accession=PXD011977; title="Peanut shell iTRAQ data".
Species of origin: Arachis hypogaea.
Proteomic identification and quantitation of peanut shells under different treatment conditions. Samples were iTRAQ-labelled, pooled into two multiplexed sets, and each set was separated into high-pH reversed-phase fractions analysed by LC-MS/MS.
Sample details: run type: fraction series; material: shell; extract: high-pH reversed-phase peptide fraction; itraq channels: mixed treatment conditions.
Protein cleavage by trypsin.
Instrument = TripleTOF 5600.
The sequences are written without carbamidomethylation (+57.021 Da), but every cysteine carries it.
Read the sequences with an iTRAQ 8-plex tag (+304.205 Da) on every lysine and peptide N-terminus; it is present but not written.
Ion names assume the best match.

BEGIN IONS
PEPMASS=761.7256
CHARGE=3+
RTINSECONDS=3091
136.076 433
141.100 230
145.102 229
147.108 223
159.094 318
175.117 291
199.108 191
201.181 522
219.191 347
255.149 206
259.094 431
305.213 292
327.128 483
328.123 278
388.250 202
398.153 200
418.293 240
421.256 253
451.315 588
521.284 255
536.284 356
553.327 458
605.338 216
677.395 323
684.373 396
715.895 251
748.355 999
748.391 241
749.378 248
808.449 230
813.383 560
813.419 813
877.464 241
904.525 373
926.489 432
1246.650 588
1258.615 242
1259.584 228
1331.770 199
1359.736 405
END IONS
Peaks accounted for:
175.117	y1
421.256	y3
536.284	y4
748.355	y6
1258.615	y11
553.327	b2
684.373	b3
813.419	b4
926.489	b5
327.128	int(PND)
305.213	intact tag
Rank 1: TFMELVPNDALPDDFVR
Posterior probability: 0.99
Also possible: n/a
Modifications: only the fixed ones
Formula: C96[13C]7H159N24[15N]O31S
Theoretical neutral mass: 2282.1560 Da
Cleavages seen: 9 of 16
Residues whose order the peaks leave open: T1-F2, P7-L11, P12-D13, F15-V16